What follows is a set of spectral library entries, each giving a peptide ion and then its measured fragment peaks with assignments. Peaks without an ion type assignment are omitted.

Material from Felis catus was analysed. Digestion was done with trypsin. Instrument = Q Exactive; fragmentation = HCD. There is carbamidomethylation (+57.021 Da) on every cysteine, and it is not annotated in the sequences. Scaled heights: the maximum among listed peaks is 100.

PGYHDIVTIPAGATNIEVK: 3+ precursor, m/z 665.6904
102.055;14 immonium E
110.072;14 immonium H
129.102;41 y1-18
130.086;10 y1-17
136.076;96 immonium Y
141.102;56 int(PA-28)
147.113;26 y1
155.081;46 b2
169.097;46 int(PA)
173.092;21 int(AT)
187.144;13 int(TI-28)
201.124;12 int(VT)
215.139;17 int(TI)
226.119;26 int(PAG)
246.181;22 y2
285.619;12 b5(2+)
342.161;12 b6(2+)
391.695;12 b7(2+)
433.215;68 b8-18(2+)
442.221;26 b8(2+)
455.204;11 b4
500.277;95 y10(2+)
552.219;10 b5-18
570.230;44 b5
683.314;35 b6
703.397;20 y6
754.377;28 b15(2+)
782.382;33 b7
831.458;69 y8
865.420;70 b8-18
883.434;36 b8
902.494;54 y9
978.507;28 b9-18
996.511;13 b9
999.547;100 y10
Confidence: firm, 99%

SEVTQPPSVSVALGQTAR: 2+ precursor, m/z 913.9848
101.071;4 immonium Q
173.128;3 int(VT-28)
175.119;3 y1
183.113;4 int(VT-18)
189.087;7 a2
201.123;9 int(VT)
212.103;3 int(TQ-18)
217.082;50 b2
230.113;12 int(TQ)
282.144;2 int(PPS)
298.139;2 b3-18
311.172;5 int(VTQ-18)
316.150;27 b3
329.182;7 int(VTQ)
347.202;1 y3
381.214;3 int(PPSV)
399.187;20 b4-18
417.198;15 b4
527.244;8 b5-18
532.283;7 y5
545.256;6 b5
593.334;5 y12(2+)
632.854;2 y13-18(2+)
641.859;100 y13(2+)
696.882;5 y14-18(2+)
716.404;9 y7
815.469;2 y8
902.506;14 y9
1001.571;2 y10
1088.598;3 y11
1185.657;14 y12
1264.693;2 y13-18
1265.693;3 y13-17
1282.712;92 y13
Confidence: firm, 99%